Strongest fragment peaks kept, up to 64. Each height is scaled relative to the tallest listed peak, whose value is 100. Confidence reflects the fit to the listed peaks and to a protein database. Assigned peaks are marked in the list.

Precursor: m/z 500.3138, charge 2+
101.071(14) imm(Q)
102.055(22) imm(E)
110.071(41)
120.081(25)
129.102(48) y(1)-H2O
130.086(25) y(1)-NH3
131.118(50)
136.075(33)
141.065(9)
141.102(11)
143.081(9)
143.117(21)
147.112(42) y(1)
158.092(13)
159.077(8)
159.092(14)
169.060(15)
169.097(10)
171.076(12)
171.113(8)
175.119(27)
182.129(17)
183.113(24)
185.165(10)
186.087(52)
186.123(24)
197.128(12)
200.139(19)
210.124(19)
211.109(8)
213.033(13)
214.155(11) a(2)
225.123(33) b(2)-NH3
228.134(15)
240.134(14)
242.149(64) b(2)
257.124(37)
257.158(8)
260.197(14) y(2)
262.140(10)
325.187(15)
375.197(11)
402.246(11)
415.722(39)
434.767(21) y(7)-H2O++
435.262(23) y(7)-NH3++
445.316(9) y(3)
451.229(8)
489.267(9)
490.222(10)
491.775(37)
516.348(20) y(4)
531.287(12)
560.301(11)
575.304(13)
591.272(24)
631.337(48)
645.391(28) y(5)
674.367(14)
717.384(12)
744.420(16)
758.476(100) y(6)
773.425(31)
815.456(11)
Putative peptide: IQLEAK(cam)LK (0.90)
Mods: carbamidomethylation on K6
Elemental formula: C45H82N12O13
Monoisotopic mass: 998.6124 Da
Mass error: +0.6 ppm
Share of listed intensity explained: 34%
Bond coverage: 6 of 7
Residues whose order the peaks leave open: I1-Q2

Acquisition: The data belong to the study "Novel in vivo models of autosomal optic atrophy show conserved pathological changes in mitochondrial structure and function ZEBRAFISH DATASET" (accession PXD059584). This sample is of Danio rerio origin. Sample conditions: material: larval heads. enzyme=trypsin. The instrument in this experiment was Q Exactive. These are deconvoluted peaks, so an ion of higher charge, the precursor included, can appear at its 1+ m/z.